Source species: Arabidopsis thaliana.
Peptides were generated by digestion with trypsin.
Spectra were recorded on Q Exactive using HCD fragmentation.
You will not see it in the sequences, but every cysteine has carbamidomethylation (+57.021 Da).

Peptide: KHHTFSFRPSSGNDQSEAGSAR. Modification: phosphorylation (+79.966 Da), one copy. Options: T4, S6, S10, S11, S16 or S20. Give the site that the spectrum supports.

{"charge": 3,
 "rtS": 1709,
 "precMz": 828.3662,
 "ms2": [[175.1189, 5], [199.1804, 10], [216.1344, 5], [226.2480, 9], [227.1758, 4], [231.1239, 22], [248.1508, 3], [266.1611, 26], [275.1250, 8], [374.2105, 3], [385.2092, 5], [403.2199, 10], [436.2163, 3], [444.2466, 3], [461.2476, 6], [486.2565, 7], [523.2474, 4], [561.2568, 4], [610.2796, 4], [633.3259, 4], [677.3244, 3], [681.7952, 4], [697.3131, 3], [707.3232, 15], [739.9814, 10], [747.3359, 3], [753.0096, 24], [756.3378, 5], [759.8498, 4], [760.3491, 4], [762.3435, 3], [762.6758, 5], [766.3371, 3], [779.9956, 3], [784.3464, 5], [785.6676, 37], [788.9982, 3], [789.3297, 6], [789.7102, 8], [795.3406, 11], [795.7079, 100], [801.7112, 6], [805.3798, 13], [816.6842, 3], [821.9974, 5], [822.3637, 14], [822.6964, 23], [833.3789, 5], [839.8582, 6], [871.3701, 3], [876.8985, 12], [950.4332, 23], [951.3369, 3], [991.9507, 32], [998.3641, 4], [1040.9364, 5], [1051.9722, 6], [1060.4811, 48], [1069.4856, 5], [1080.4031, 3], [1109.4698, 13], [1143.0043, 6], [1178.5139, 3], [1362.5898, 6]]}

Fits T4, not S6: y17++ at 876.8985 and y18++ at 950.4332. The observation of y17++ at 876.8985, y18++ at 950.4332 and y14 at 1362.5898 is consistent with T4 and inconsistent with S10. Checked against y17++ at 876.8985, y18++ at 950.4332 and y14 at 1362.5898: T4 fits, no fit for S11. The location is T4: KHHT[+79.9663]FSFRPSSGNDQSEAGSAR.

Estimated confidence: confident
Ion assignments: 175.1189 = y1, 461.2476 = y5, 231.1239 = y5++, 677.3244 = y7, 805.3798 = y8, 1178.5139 = y12, 1362.5898 = y14, 681.7952 = y14++, 759.8498 = y15++, 833.3789 = y16++, 876.8985 = y17++, 950.4332 = y18++, 1040.9364 = y19++, 1109.4698 = y20++, 739.9814 = y20+++, 785.6676 = y21+++, 266.1611 = b2, 403.2199 = b3, 561.2568 = b8++, 839.8582 = b14++, 991.9507 = y19-H3PO4++, 1060.4811 = y20-H3PO4++, 248.1508 = b2-H2O, 385.2092 = b3-H2O, 486.2565 = b4-H3PO4, 633.3259 = b5-H3PO4, 795.7079 = prec-H3PO4+++, 822.3637 = prec-H2O+++, 822.6964 = prec-NH3+++, 275.1250 = internal-HH, 760.3491 = y15++ isotope